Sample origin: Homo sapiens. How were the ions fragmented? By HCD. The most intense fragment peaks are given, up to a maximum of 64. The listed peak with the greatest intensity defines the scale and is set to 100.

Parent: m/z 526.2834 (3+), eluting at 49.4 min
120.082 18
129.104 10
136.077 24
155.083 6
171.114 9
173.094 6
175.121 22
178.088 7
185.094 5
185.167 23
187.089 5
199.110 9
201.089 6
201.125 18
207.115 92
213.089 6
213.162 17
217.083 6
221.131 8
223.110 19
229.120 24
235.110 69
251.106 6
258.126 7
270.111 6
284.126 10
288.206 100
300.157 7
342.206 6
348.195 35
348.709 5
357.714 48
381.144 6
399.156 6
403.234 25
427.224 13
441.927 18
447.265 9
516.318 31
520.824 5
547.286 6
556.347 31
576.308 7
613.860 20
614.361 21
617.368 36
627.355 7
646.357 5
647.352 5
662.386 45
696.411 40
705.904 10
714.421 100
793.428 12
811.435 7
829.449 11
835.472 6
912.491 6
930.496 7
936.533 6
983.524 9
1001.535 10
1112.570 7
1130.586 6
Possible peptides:
  SFIVEATDPTIDLR - very high
Mods: none | Elemental formula: C70H113N17O24 | Precursor mass error: +8.8 ppm | Intensity explained: 74% | Bonds covered: 12 of 13 | From protein: Cadherin-5 (CDH5, P33151) | Neutral mass: 1575.828 Da | Order not shown by the fragments: S1-F2
Ions assigned:
714.42	y6
288.21	y2
207.12	a2
235.11	b2
357.71	y6(2+)
696.41	y6-H2O
617.37	y5
348.20	b3
516.32	y4
403.23	y3
229.12	internal VE
185.17	internal IV-CO
175.12	y1
120.08	imm(F)
201.13	internal VE-CO
213.16	internal IV
427.22	internal DPTI
829.45	y7
1001.54	y9
171.11	internal PT-CO
199.11	internal PT
983.52	y9-H2O
447.27	b4
930.50	y8
300.16	internal VEA
811.44	y7-H2O
576.31	b5
1112.57	y10-H2O
213.09	internal DP
342.21	internal IVE
217.08	internal TD
201.09	internal EA
155.08	internal AT-H2O
1130.59	y10
912.49	y8-H2O
173.09	internal AT
348.71	y6-H2O(2+)
185.09	internal DP-CO
647.35	b6